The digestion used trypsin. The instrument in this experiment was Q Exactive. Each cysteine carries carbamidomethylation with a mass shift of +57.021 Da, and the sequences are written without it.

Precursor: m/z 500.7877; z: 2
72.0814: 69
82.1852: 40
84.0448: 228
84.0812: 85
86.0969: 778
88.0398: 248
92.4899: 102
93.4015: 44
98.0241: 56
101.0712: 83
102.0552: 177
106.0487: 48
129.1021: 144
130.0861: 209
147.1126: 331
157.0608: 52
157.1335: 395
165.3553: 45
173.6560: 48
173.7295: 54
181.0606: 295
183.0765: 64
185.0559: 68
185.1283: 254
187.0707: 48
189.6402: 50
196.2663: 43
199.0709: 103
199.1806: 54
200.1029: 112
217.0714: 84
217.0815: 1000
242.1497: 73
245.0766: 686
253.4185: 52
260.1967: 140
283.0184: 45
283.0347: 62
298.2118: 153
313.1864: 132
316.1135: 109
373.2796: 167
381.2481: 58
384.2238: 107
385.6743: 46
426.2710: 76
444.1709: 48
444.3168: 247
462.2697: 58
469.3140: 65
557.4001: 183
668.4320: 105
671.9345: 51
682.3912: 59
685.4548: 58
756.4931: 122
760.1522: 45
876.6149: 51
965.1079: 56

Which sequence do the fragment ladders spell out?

The precursor ion at m/z 500.7877 carries charge 2+, so its neutral mass is 999.561 Da.

We read the y series from the C-terminus, starting from water plus a proton (19.018):
y1 147.1126: +128.0948 = K
y2 260.1967: +113.0841 = L/I
y3 373.2796: +113.0829 = L/I
y4 444.3168: +71.0372 = A
y5 557.4001: +113.0833 = L/I
y6 685.4548: +128.0547 = Q
y7 756.4931: +71.0383 = A
Step from the final y ion to the whole peptide (MH+): 244.08 = a mass that would fit D + E, or M(+15.99) + P

The b ladder begins at 1.007 (a proton) and is read from the N-terminus:
b2 245.0766: +244.0693 = a mass that would fit D + E, or M(+15.99) + P
b3 316.1135: +71.0369 = A
b4 444.1709: +128.0574 = Q

That gives {244.0693}AQLALLK; these steps do not settle the rest. I and L are not distinguished.

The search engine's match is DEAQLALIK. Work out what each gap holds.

244.0693 = DE (calculated 244.070)
Calculated mass 999.560 Da; observed 999.561 Da.

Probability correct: 0.99
Peak annotations:
- y1, 147.1126
- y2, 260.1967
- y3, 373.2796
- y4, 444.3168
- y5, 557.4001
- y6, 685.4548
- y7, 756.4931
- b2, 245.0766
- b3, 316.1135
- b4, 444.1709
- y1-H2O, 129.1021
- y1-NH3, 130.0861
- y6-NH3, 668.4320
- a1, 88.0398
- a2, 217.0815
- internal-LA-CO, 157.1335
- internal-LA, 185.1283
- internal-AQ, 200.1029
- internal-QL, 242.1497
- internal-LAL, 298.2118
- internal-AQL, 313.1864
- internal-AQLA, 384.2238
- internal-QLAL, 426.2710
- immonium E-H2O, 84.0448
- immonium K-NH3, 84.0812
- immonium L/I, 86.0969
- immonium Q, 101.0712
- immonium E, 102.0552